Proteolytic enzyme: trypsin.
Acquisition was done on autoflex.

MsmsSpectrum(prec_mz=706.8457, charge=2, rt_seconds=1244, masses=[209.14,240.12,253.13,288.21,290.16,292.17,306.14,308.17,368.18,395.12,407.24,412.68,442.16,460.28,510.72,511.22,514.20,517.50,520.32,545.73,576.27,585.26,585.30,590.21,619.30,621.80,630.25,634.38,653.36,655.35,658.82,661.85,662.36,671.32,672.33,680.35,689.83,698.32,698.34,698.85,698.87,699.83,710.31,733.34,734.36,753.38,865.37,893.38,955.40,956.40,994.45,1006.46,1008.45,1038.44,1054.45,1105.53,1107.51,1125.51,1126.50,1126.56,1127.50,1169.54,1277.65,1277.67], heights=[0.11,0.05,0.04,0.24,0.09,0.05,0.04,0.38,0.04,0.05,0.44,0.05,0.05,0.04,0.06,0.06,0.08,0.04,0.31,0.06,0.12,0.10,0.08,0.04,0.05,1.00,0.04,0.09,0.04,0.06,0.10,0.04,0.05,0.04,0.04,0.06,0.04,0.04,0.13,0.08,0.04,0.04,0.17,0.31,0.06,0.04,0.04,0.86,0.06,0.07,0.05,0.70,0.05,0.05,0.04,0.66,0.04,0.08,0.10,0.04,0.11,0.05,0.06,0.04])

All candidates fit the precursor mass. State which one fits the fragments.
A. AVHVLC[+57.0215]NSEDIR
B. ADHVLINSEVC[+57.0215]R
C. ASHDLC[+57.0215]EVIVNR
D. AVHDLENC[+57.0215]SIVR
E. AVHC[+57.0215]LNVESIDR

Answer: A

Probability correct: 0.99
Annotated peaks:
y2	288.21
b3-H2O	290.16
b3	308.17
b4	407.24
b5	520.32
y5	619.30
y10²⁺	621.80
b6-H2O	662.36
y11²⁺	671.32
b6	680.35
p-NH3²⁺	698.34
y6	733.34
y7	893.38
y8	1006.46
y9	1105.53
b10	1125.51